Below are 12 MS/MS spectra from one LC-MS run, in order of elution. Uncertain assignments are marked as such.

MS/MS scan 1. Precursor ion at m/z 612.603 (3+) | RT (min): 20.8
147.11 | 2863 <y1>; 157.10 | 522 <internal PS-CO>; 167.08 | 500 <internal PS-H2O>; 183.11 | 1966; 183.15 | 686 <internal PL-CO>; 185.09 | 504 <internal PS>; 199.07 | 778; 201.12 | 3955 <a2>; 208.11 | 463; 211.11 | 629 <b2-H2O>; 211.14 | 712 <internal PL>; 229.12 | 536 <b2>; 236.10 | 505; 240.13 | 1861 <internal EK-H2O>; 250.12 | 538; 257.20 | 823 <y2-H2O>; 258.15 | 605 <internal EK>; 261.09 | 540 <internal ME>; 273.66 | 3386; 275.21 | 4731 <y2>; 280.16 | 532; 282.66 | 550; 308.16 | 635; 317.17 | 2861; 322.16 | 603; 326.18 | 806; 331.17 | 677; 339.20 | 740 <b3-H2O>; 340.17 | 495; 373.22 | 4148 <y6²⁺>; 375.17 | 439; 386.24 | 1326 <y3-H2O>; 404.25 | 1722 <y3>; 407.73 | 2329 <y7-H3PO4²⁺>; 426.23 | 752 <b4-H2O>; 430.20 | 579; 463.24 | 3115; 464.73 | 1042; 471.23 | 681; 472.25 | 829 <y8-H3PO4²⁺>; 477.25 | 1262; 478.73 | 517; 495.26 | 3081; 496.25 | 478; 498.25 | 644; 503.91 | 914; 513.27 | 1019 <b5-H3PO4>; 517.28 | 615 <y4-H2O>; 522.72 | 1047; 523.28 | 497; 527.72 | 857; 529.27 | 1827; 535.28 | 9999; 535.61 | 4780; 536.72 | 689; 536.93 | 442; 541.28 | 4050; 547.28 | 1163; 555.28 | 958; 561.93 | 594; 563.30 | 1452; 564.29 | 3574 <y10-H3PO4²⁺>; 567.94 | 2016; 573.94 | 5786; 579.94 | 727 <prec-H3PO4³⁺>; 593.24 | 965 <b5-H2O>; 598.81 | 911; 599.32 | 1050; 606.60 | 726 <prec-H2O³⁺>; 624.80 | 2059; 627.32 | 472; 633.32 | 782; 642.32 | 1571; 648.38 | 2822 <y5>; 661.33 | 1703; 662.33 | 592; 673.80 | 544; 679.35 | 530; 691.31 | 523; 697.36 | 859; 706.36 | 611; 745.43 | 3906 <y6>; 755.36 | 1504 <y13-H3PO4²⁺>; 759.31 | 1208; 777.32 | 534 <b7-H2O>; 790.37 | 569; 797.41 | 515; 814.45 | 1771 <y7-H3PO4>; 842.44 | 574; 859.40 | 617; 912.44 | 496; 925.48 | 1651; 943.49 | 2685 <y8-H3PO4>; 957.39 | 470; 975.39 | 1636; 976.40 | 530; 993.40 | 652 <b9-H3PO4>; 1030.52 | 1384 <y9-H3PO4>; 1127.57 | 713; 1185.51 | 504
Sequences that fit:
  EVKSS[Phospho]PSES[Phospho]PLMEKK [moderate]
  EVKS[Phospho]SPSES[Phospho]PLMEKK [very low]
The peaks do not settle the modification site.

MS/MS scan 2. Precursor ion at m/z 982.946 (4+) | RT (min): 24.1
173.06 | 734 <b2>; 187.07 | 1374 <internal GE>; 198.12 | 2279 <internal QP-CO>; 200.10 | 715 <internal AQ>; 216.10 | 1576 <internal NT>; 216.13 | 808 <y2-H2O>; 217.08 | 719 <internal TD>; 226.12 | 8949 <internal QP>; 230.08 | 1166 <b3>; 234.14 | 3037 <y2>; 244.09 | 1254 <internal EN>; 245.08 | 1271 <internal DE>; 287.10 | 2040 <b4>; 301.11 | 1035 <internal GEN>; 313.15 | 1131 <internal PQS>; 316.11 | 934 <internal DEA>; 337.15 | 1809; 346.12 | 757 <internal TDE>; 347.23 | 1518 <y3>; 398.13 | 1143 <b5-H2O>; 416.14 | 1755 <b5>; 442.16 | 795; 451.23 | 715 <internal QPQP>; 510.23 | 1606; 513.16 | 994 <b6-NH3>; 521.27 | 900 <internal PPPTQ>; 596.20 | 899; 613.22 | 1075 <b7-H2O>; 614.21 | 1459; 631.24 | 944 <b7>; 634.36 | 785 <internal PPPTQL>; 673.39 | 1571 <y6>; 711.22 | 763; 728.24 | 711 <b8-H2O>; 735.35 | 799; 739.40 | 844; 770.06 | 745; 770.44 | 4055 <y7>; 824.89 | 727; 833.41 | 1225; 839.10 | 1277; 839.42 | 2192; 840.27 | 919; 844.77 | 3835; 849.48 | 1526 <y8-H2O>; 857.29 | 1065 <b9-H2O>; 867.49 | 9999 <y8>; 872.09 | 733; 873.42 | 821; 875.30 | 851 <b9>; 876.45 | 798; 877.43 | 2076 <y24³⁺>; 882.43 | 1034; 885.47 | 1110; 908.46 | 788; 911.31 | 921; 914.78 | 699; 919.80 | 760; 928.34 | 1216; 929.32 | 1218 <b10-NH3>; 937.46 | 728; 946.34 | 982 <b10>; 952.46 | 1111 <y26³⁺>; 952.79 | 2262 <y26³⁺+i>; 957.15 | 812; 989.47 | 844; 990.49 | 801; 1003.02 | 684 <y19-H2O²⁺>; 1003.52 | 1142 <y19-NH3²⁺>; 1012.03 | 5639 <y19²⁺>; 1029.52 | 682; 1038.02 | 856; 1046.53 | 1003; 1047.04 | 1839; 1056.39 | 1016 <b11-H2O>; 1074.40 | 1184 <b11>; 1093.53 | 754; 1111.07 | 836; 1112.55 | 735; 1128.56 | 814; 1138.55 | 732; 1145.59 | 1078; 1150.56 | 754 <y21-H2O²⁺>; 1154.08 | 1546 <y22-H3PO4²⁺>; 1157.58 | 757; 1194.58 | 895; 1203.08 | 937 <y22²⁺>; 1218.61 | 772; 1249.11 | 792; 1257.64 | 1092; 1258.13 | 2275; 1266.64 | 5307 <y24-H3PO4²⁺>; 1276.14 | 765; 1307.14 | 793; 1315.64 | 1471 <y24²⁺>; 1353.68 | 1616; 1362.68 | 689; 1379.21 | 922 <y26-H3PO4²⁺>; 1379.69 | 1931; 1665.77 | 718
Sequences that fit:
  DGGGENTDEAQPQPQSQS[Phospho]PSSNKRPSNSTPPPTQLSK [high]
  DGGGENTDEAQPQPQS[Phospho]QSPSSNKRPSNSTPPPTQLSK [very low]
The peaks do not settle the modification site.
Formula: C156H251N50O67P
Bonds covered: 16 of 36

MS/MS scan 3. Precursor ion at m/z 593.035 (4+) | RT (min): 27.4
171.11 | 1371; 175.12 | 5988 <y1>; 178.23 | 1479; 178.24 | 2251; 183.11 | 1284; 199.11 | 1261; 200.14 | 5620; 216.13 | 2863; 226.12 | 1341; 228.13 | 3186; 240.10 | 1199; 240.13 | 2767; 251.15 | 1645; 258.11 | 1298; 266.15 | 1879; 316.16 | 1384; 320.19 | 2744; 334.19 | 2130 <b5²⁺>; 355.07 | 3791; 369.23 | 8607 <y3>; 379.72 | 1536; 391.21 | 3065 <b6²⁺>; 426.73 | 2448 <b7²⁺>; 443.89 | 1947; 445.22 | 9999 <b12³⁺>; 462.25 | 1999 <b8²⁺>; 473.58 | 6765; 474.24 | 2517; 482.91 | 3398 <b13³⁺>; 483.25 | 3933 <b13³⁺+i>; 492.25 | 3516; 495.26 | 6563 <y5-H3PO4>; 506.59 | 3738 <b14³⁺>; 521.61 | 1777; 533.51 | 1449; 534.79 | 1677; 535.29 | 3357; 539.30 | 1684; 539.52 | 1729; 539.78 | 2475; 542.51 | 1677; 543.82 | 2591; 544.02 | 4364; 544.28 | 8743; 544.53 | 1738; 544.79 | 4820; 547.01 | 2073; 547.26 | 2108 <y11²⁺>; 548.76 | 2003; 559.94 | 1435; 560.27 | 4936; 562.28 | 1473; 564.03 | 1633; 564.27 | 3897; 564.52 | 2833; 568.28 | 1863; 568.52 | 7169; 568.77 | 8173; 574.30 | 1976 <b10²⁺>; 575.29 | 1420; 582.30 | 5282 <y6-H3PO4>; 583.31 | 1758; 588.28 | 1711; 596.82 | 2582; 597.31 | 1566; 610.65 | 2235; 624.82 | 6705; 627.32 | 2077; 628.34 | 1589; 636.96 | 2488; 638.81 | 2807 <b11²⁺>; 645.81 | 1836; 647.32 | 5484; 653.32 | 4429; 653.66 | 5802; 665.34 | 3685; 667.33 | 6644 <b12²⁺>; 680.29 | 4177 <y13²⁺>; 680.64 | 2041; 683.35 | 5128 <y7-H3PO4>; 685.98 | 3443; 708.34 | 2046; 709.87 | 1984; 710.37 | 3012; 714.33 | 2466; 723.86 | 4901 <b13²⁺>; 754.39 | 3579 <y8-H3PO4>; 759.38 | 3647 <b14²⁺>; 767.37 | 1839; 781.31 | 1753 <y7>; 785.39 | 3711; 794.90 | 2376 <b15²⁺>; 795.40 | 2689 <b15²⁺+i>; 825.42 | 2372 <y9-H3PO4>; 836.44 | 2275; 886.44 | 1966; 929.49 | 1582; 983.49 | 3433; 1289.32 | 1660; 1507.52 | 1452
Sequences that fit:
  YRPLHNAASHEGLAATSGS[Phospho]PPR [very high]
Formula: C98H154N33O34P
Bonds covered: 13 of 21

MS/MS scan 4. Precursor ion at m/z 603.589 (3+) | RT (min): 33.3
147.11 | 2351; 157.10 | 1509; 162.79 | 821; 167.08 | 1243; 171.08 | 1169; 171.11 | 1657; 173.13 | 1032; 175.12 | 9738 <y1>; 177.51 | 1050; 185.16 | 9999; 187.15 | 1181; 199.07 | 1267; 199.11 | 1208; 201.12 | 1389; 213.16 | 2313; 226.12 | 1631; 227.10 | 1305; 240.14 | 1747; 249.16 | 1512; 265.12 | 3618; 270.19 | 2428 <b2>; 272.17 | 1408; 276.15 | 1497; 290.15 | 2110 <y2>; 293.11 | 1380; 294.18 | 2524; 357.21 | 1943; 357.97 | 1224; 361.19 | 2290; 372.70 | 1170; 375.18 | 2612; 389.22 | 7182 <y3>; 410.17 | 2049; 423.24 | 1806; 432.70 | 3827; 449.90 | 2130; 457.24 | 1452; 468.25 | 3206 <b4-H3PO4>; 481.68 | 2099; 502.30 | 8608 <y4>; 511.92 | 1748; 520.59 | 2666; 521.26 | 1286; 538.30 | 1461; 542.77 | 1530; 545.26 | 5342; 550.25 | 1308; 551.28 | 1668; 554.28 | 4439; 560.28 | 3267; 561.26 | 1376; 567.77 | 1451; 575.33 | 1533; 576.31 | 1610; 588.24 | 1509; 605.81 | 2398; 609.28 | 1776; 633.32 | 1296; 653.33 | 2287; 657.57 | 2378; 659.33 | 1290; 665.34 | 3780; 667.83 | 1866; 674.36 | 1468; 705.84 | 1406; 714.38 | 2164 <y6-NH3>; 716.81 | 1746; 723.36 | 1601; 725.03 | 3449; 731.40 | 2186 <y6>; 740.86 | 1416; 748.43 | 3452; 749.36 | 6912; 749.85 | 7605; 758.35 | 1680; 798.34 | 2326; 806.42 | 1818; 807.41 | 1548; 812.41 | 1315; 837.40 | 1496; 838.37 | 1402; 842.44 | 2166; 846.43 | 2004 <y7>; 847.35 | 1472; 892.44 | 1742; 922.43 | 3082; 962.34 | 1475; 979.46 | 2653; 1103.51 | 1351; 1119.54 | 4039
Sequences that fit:
  RIS[Phospho]ETS[Phospho]EDQTLVDR [low]
  RIS[Phospho]ET[Phospho]SEDQTLVDR [very low]
  RISET[Phospho]S[Phospho]EDQTLVDR [very low]
The peaks do not settle the modification site.

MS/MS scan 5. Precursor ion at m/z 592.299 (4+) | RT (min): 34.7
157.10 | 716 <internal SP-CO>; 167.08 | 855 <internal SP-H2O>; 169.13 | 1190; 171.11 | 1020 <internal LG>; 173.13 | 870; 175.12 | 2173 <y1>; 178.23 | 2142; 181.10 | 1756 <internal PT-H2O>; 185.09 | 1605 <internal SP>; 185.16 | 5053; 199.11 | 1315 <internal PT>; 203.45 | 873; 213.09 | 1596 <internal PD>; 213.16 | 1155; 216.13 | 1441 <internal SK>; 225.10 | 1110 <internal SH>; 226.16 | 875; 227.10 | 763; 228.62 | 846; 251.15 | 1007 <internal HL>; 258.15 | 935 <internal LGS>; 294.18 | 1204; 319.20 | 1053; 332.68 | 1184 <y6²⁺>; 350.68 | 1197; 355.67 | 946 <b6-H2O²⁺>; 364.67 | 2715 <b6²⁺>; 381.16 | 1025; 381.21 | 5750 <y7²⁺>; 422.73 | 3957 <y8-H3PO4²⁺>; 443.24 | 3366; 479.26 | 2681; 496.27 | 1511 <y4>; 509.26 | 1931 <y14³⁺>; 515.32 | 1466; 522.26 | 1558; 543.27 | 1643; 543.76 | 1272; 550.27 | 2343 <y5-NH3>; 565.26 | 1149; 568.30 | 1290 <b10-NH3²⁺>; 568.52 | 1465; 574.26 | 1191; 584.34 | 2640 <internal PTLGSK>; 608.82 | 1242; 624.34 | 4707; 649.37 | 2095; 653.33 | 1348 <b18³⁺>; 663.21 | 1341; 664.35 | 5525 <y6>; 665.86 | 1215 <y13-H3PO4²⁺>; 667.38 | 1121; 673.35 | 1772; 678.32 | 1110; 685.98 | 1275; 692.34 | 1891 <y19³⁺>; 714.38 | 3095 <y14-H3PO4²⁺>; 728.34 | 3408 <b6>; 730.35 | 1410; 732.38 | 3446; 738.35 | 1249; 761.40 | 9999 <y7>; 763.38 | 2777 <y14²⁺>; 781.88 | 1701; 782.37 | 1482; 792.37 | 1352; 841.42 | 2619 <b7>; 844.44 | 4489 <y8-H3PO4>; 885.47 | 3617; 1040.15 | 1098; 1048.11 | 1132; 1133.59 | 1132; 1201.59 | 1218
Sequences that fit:
  KYPDSHLPTLGSKT[Phospho]PPASPHR [high]
Formula: C102H161N30O33P
Bonds covered: 8 of 20

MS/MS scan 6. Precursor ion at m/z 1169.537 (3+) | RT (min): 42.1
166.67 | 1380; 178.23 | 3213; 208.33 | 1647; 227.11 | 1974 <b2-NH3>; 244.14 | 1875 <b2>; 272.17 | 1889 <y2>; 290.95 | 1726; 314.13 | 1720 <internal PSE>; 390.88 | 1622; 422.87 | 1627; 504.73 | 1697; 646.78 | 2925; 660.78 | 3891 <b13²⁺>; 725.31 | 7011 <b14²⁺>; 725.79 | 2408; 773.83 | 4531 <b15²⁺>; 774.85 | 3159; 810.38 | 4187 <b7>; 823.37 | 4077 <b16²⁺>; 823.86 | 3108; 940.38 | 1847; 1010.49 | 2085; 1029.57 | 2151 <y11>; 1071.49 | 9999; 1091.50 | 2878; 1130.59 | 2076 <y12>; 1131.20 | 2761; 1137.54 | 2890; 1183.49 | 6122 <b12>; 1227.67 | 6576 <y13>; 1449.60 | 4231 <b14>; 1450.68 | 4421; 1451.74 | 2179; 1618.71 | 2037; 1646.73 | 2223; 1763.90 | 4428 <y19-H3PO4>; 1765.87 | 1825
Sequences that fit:
  SRPPEQDGSGGDHEPVPSEPGS[Phospho]PTTTVAATAAAPR [moderate]
  SRPPEQDGSGGDHEPVPS[Phospho]EPGSPTTTVAATAAAPR [very low]
The peaks do not settle the modification site.

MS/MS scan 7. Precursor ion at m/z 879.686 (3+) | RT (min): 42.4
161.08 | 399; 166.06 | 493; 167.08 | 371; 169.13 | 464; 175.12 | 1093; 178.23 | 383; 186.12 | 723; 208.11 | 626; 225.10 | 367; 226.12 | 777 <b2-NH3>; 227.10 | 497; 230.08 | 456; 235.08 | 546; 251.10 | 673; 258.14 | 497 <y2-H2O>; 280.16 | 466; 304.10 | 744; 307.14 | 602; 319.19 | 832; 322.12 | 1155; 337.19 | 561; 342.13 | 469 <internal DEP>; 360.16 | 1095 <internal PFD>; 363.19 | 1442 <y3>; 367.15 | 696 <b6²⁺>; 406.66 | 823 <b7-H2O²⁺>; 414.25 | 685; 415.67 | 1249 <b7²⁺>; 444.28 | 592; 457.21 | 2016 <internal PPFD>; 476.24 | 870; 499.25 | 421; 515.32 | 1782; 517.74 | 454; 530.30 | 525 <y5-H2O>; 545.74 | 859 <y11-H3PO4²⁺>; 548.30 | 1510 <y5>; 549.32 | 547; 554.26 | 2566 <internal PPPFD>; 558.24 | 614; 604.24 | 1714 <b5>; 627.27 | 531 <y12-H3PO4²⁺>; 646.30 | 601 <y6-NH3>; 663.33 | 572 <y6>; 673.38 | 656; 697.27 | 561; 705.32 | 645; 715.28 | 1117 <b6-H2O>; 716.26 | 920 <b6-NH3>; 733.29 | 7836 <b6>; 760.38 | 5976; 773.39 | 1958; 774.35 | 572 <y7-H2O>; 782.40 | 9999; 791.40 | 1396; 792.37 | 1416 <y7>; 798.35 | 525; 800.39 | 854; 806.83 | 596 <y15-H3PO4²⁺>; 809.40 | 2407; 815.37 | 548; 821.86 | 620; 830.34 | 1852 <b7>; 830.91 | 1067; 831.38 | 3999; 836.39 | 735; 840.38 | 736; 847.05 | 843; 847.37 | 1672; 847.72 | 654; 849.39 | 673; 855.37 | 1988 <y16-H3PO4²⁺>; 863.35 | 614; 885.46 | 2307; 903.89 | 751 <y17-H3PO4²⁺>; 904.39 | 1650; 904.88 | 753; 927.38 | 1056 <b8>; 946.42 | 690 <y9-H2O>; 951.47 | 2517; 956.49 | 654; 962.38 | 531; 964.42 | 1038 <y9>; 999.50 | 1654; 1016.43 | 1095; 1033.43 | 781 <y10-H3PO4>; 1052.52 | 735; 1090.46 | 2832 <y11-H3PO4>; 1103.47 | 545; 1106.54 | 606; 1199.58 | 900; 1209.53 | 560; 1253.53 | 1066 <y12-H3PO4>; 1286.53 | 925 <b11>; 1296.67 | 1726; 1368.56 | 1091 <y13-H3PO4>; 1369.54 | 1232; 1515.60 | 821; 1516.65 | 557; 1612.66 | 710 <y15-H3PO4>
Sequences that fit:
  KNDMDEPPPFDYGS[Phospho]GDEDGKSEK [very high]
Formula: C107H158N27O47PS
Bonds covered: 10 of 22

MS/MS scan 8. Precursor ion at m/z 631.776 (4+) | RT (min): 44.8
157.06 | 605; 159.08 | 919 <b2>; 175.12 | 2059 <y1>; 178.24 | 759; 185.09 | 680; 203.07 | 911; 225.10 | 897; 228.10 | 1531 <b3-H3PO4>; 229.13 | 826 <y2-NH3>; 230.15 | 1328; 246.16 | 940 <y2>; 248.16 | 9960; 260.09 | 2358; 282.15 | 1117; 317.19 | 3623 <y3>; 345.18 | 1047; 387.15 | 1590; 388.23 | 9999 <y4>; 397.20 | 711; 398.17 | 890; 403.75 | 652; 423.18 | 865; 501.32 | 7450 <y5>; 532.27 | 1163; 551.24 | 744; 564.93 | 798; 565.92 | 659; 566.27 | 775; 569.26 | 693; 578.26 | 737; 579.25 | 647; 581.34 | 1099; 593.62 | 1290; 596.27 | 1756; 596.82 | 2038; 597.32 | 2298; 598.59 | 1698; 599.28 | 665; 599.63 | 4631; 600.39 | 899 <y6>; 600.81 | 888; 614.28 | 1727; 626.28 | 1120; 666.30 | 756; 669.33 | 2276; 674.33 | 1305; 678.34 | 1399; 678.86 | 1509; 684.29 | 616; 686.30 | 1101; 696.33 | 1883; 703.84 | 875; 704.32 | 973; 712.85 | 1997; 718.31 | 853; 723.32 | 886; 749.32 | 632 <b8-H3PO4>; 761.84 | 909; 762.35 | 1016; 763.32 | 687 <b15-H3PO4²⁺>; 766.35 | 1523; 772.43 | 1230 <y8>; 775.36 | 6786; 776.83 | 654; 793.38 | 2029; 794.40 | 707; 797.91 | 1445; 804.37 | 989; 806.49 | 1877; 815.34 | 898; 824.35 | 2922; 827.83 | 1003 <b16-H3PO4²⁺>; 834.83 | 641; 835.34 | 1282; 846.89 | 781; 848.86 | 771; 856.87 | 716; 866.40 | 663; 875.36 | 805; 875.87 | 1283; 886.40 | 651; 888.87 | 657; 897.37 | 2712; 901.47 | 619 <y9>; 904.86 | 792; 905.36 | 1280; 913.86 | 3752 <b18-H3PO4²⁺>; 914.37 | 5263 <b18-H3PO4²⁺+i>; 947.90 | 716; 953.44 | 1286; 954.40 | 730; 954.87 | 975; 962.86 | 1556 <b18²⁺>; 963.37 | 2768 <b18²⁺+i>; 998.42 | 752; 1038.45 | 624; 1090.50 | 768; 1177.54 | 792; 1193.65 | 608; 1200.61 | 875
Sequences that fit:
  SAS[Phospho]TESGFHNHTDTAEGDVLAAAR [very low]
  SASTES[Phospho]GFHNHTDTAEGDVLAAAR [very low]
  SAST[Phospho]ESGFHNHTDTAEGDVLAAAR [very low]
  S[Phospho]ASTESGFHNHTDTAEGDVLAAAR [very low]
The peaks do not settle the modification site.

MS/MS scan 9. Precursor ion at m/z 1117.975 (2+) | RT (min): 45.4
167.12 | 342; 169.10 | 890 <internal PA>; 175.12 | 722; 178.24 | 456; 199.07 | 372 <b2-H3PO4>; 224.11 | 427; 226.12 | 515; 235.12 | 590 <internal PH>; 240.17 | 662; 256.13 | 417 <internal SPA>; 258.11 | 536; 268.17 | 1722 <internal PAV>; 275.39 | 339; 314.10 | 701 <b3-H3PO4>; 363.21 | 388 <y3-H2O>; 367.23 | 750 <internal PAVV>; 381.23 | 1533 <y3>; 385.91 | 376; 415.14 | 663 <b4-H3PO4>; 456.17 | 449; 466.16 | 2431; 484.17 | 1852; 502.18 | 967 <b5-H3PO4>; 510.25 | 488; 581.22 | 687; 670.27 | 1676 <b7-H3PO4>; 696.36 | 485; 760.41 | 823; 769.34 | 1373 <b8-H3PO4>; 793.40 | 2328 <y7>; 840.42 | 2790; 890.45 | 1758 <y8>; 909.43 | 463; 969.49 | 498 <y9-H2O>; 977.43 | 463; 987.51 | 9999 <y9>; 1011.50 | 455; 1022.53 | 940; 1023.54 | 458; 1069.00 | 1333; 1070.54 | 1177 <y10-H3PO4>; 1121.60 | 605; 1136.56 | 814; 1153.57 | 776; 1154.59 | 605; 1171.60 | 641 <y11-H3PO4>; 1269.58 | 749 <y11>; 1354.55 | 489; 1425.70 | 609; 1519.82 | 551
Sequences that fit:
  [Acetyl]-SS[Phospho]DTSPAVVTT[Phospho]PPPPSMPHK [low]
  [Acetyl]-S[Phospho]SDTSPAVVTT[Phospho]PPPPSMPHK [very low]
  [Acetyl]-SSDTS[Phospho]PAVVTT[Phospho]PPPPSMPHK [very low]
  [Acetyl]-SSDT[Phospho]SPAVVTT[Phospho]PPPPSMPHK [very low]
The peaks do not settle the modification site.

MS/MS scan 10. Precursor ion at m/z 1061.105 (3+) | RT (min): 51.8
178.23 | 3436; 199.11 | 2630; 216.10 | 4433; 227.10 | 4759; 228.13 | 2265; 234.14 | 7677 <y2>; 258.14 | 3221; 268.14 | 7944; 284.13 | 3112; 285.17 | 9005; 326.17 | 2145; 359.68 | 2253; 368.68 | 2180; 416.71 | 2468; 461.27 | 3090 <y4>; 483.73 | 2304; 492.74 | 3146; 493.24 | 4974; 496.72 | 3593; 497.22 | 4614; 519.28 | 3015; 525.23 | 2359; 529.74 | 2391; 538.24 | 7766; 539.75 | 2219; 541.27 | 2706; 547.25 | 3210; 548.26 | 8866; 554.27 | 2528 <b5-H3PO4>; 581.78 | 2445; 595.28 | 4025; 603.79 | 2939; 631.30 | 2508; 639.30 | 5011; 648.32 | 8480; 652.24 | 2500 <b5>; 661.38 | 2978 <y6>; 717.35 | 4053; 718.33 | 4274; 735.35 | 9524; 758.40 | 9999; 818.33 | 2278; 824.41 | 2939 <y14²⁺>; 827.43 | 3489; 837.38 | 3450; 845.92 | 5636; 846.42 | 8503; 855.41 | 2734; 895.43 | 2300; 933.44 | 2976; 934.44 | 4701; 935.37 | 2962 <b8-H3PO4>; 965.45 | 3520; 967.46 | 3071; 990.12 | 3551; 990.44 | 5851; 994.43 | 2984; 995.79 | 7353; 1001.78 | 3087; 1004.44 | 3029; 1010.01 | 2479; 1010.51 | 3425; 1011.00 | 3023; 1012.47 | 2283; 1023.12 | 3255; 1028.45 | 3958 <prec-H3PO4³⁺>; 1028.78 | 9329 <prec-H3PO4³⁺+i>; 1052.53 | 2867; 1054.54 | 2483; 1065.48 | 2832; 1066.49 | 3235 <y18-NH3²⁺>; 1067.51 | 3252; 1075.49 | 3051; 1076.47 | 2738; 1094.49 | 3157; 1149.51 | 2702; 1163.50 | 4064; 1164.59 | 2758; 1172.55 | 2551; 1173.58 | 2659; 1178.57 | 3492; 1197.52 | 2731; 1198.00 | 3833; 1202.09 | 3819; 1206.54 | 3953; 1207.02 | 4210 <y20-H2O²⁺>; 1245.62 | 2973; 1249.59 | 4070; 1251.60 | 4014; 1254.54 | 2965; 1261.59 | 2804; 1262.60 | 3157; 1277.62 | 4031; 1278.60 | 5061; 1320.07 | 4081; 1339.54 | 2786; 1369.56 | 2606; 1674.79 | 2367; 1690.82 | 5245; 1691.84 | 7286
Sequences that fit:
  NVRS[Phospho]DVS[Phospho]DQEEDEESERC[Carbamidomethyl]PVSINLSK [low]

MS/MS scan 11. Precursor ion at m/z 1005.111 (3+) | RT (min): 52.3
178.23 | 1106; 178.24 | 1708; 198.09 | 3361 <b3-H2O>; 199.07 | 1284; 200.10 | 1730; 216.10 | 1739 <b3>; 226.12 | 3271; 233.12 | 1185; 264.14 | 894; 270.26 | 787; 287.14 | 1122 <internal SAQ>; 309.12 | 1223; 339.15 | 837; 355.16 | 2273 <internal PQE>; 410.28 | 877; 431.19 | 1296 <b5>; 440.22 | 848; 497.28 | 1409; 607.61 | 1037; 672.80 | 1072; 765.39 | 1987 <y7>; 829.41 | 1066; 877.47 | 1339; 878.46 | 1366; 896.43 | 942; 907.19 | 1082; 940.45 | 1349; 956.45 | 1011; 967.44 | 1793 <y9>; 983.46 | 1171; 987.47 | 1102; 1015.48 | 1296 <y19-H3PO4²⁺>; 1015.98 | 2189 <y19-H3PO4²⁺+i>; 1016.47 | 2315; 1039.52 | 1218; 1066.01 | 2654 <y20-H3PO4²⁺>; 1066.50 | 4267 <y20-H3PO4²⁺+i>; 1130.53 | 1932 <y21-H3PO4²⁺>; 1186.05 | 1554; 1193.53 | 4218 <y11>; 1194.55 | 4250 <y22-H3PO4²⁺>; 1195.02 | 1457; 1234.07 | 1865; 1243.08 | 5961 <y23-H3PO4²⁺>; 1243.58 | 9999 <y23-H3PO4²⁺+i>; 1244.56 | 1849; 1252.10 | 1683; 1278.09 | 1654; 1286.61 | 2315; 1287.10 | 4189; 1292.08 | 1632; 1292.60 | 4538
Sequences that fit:
  GSAQSPQETGEISRPQS[Phospho]PESDRDIFGAS [moderate]
  GSAQSPQETGEIS[Phospho]RPQSPESDRDIFGAS [very low]
The peaks do not settle the modification site.

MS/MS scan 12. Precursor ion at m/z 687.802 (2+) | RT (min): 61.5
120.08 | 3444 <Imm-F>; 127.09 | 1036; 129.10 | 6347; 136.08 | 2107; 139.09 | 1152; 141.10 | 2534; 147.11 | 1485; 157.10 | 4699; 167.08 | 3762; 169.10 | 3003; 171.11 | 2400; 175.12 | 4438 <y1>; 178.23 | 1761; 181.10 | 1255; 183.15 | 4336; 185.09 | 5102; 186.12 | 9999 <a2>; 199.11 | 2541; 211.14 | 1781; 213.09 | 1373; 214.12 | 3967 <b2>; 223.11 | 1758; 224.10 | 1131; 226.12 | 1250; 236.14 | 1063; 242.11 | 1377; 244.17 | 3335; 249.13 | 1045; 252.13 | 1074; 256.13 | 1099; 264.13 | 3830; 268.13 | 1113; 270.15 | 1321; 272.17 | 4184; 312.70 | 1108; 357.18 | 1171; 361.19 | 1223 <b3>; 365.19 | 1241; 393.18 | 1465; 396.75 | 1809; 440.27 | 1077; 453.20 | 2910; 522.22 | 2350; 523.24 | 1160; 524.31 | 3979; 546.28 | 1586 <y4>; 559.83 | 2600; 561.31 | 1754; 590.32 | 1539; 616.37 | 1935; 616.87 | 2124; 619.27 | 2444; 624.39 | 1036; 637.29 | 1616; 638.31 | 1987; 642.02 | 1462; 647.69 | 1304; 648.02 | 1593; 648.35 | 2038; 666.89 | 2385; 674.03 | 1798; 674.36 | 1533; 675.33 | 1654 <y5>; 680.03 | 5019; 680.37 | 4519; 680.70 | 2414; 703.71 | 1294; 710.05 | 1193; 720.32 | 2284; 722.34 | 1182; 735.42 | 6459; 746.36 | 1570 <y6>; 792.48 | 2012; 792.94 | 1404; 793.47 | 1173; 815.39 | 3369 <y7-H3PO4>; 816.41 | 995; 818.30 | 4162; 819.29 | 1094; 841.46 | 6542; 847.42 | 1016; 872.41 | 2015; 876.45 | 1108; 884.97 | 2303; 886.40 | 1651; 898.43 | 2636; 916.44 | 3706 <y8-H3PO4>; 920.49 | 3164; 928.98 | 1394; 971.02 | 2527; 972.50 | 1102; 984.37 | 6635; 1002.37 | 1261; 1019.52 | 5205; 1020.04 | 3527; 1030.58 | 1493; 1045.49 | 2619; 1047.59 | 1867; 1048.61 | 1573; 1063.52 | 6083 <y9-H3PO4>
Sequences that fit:
  NVFTS[Phospho]AEELER [high]
Formula: C55H88N15O24P
Bonds covered: 6 of 10

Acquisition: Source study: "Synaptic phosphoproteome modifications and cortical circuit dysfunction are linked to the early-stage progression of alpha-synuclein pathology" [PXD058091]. Taxonomy: Mus musculus. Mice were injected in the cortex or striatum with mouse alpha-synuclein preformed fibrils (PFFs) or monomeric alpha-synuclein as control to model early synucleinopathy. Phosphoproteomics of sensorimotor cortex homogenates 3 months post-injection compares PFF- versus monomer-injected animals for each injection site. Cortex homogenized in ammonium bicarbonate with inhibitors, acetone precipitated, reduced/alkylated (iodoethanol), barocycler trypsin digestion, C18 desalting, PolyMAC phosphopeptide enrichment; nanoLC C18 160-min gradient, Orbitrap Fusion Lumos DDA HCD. Sample conditions: strain: C57; material: sensorimotor cortex homogenate; treatment: monomeric alpha-synuclein (control); time: 3 months post-injection; extract: phosphopeptide enrichment (PolyMAC). Peptides were produced with trypsin as the protease. Spectra from Orbitrap Fusion Lumos, fragmentation method HCD.